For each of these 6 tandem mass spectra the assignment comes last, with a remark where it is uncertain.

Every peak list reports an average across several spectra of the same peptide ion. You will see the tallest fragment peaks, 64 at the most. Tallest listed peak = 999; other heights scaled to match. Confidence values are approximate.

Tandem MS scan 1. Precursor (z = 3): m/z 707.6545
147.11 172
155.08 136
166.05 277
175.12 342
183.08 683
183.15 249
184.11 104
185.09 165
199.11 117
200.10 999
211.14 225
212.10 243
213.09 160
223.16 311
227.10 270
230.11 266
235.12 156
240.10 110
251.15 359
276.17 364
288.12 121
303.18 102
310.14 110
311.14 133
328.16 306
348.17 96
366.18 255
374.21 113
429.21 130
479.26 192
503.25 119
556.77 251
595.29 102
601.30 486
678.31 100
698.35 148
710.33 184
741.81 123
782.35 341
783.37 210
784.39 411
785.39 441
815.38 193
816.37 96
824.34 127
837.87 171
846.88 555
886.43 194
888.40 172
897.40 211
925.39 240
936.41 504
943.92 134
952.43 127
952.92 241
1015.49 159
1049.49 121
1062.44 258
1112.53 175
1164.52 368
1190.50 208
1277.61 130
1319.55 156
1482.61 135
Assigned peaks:
ion	m/z
b2	200.10
b2-NH3	183.08
y12 2+	846.88
b7-NH3	785.39
y1	175.12
b3	328.16
int(QT)	230.11
y7	1062.44
int(PL-CO)	183.15
int(QT-H2O)	212.10
y14-NH3 2+	952.92
y6	925.39
int(PL)	211.14
y13 2+	897.40
y8	1190.50
y13-H2O 2+	888.40
y12-H2O 2+	837.87
y9	1319.55
y10	1482.61
b3-NH3	311.14
b4	429.21
y5	824.34
y14-H2O 2+	952.43
y10 2+	741.81
int(PLYE)	503.25
int(TP)	199.11
int(PLY)	374.21
y3	303.18
Candidate: AQQTPLYEQHTLC(gsh)GAR
Reliability: 99%
Next best: none found
Modifications: glutathionylation on C13
Molecular formula: C87H137N27O31S2
Calculated monoisotopic mass: 2119.9415 Da
Residues the ladder does not order: A1-Q2, P5-L6, L12-C13, G14-A15

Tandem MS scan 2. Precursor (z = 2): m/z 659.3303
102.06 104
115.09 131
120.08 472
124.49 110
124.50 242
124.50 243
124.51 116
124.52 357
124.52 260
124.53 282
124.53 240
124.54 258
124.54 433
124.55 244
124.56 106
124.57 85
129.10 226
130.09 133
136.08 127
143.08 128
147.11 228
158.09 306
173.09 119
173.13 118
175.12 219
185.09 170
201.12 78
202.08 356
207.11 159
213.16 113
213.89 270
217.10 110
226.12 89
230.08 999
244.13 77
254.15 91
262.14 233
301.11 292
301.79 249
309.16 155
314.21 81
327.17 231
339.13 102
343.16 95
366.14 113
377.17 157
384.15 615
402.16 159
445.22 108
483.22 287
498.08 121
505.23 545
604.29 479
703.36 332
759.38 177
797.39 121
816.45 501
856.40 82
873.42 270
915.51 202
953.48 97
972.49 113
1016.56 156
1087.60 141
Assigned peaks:
ion	m/z
y5	505.23
y8	816.45
y6	604.29
y7	703.36
y2	262.14
y1	147.11
y1-H2O	129.10
y9	915.51
y3	377.17
y10	1016.56
y11	1087.60
y1-NH3	130.09
int(VGAD)	343.16
int(TVL)	314.21
y2-H2O	244.13
Candidate: (cm)-GDATVLVVGADDK
Reliability: 99%
Next best: none found
Modifications: carboxymethylation on the N-terminus
Molecular formula: C55H92N14O23
Calculated monoisotopic mass: 1316.6460 Da
Residues the ladder does not order: G1-D2, G9-A10

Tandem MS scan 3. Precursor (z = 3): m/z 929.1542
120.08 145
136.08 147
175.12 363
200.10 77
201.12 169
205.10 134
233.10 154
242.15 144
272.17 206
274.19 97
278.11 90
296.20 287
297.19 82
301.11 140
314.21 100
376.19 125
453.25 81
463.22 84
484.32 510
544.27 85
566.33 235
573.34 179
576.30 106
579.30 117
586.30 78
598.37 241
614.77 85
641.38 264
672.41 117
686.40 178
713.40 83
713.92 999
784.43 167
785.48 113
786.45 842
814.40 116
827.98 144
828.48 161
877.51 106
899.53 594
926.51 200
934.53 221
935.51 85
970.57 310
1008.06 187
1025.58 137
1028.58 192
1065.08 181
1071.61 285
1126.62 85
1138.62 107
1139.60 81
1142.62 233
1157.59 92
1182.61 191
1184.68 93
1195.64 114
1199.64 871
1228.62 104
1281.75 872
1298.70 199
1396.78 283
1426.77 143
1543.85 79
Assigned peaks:
ion	m/z
y11	1199.64
y7	786.45
y8	899.53
y4	484.32
y1	175.12
y5	598.37
y10	1142.62
y12	1298.70
y9	1028.58
y11-NH3	1182.61
F immonium	120.08
y14	1426.77
int(GNE)	301.11
y2	274.19
b6	453.25
int(PAGVFN)	586.30
int(AGA)	200.10
Candidate: AGVPAGVFNVV(diox)TGSAGAVGNELTSNPLVR
Reliability: 90%
Next best: none found
Modifications: dioxidation on V11
Molecular formula: C120H197N35O41
Calculated monoisotopic mass: 2784.4406 Da
Residues the ladder does not order: A1-G6, V7-A15, G16-A17, T23-S24, P26-L27

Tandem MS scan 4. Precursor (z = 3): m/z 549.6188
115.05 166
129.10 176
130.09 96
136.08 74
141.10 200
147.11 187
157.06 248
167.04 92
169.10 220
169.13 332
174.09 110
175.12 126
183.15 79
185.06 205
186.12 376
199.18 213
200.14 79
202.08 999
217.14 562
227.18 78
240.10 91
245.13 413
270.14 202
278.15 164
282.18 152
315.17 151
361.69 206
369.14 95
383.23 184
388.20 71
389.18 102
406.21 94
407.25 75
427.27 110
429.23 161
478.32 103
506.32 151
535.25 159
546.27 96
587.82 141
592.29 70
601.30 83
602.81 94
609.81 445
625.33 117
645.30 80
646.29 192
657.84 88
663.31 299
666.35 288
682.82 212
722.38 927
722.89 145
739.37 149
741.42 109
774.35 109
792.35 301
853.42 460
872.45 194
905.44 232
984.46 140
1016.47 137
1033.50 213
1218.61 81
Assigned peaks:
ion	m/z
b2	202.08
y6	792.35
y5	663.31
y7	905.44
y8	1033.50
b2-NH3	185.06
y5-NH3	646.29
y1	147.11
y1-H2O	129.10
y2	278.15
y4	535.25
b3	315.17
y8-NH3	1016.47
a2	174.09
y6-H2O	774.35
y3-NH3	389.18
y1-NH3	130.09
y3	406.21
y10-H2O 2+	657.84
y9-H2O 2+	601.30
y5-H2O	645.30
y3-H2O	388.20
Candidate: SNIIK(cm)QLEQEQMK
Reliability: 99%
Next best: none found
Modifications: carboxymethylation on K5
Molecular formula: C69H119N19O25S
Calculated monoisotopic mass: 1645.8345 Da
Residues the ladder does not order: S1-N2, I4-K5

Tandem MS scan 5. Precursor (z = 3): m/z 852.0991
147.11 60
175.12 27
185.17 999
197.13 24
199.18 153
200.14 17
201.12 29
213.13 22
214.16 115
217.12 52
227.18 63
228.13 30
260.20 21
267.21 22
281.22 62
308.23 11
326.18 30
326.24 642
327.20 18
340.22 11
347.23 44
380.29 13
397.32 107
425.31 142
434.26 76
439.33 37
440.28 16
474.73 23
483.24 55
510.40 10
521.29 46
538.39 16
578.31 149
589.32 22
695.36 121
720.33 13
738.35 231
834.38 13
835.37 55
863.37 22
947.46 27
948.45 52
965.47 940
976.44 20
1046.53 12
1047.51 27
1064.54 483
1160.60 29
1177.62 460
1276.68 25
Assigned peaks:
ion	m/z
y9	965.47
int(LVI)	326.24
y10	1064.54
y11	1177.62
y7	738.35
y6	578.31
int(VLVI)	425.31
y4	434.26
y1	147.11
y9 2+	483.24
y8-NH3	835.37
y9-NH3	948.45
y5	521.29
y3	347.23
int(IN)	228.13
int(SI)	201.12
y11-NH3	1160.60
y9-H2O	947.46
y10-NH3	1047.51
y12	1276.68
int(PV)	197.13
y9-NH3 2+	474.73
y11 2+	589.32
y2	260.20
int(VIN)	327.20
int(IN-CO)	200.14
int(LVIN)	440.28
y8-H2O	834.38
y7-H2O	720.33
y10-H2O	1046.53
Candidate: M(ox)RKEMNEFPVVLVINC(cam)GSSSIK
Reliability: 65%
Next best: MRKEM(ox)NEFPVVLVINC(cam)GSSSIK (35%)
Too few site-determining ions to place the modification firmly.

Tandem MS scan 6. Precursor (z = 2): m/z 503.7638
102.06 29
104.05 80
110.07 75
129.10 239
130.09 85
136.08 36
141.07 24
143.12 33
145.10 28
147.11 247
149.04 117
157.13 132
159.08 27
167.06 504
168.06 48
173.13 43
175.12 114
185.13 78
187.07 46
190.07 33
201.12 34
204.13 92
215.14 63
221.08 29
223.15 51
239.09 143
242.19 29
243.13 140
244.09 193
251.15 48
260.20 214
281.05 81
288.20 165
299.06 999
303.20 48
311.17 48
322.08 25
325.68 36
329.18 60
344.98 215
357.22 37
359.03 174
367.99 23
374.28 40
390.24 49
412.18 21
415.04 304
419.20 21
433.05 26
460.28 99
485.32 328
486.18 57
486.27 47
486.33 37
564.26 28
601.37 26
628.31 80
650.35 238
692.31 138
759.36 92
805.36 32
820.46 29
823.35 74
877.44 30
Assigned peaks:
ion	m/z
y1	147.11
y1-H2O	129.10
y5	650.35
b3	244.09
y1-NH3	130.09
y3	390.24
b2	187.07
y5 2+	325.68
Y immonium	136.08
y7	820.46
a2	159.08
Candidate: ADGLPYKDK
Reliability: 90%
Next best: none found
Modifications: none
Molecular formula: C45H71N11O15
Calculated monoisotopic mass: 1005.5131 Da
Residues the ladder does not order: A1-D2, P5-Y6, K7-D8

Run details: Species: Escherichia coli. Ion dissociation was performed by HCD.